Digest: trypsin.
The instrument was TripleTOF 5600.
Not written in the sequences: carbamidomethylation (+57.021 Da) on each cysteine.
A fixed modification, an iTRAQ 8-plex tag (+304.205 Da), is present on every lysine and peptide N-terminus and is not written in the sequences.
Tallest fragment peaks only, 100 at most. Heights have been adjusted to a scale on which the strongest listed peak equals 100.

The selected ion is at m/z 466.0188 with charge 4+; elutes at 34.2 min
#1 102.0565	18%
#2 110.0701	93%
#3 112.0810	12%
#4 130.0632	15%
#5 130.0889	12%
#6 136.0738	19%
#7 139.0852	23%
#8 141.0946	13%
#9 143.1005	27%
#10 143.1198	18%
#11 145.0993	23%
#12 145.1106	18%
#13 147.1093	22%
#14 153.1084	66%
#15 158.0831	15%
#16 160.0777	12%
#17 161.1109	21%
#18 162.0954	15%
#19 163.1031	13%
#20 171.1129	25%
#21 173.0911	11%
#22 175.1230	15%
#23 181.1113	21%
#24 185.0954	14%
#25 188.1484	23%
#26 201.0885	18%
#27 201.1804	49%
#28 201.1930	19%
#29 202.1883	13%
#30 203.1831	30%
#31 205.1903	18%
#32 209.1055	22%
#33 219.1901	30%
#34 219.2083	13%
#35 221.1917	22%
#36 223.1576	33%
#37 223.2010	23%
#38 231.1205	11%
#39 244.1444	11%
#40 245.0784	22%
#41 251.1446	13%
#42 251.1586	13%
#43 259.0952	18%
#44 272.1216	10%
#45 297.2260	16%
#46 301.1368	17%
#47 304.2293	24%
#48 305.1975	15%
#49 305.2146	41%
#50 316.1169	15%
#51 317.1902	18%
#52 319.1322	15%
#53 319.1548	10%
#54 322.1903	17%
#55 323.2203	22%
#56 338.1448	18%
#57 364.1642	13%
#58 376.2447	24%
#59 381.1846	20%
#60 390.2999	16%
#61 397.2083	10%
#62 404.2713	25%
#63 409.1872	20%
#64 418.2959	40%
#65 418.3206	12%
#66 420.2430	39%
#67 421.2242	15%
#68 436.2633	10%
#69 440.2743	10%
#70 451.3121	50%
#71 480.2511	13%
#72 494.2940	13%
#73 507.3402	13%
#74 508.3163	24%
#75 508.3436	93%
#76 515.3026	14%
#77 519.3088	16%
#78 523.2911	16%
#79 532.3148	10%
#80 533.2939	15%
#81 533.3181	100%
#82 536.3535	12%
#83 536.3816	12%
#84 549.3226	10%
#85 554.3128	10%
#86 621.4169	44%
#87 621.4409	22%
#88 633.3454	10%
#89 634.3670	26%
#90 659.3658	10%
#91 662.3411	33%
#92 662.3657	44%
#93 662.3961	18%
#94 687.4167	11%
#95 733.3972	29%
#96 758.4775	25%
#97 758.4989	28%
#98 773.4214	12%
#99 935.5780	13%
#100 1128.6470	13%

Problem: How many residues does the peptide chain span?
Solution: Peptide length = 12 residues.

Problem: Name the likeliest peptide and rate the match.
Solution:
1. LDEAVAEAHLGK 0.99

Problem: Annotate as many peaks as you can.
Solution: 451.3121 y1 +K; 508.3436 y2 +G; 621.4169 y3 +L; 758.4775 y4 +H; 515.3026 y7²⁺ +AEA; 1128.6470 y8 +V; 418.2959 b1 +L; 533.3181 b2 +D; 662.3657 b3 +E; 733.3972 b4 +A; 390.2999 a1; 634.3670 a3; 272.1216 internal AEA; 338.1448 internal EAH; 110.0701 imm H

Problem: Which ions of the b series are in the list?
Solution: b1, b2, b3 and b4.

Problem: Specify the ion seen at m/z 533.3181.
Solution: m/z 533.3181 represents b2, namely the first 2 residues (LD), charge 1+.

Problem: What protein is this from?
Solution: S-adenosyl-L-homocysteine hydrolase NAD binding domain-containing protein (AHCY, A0ABI7Z0G6), residues 398 to 409.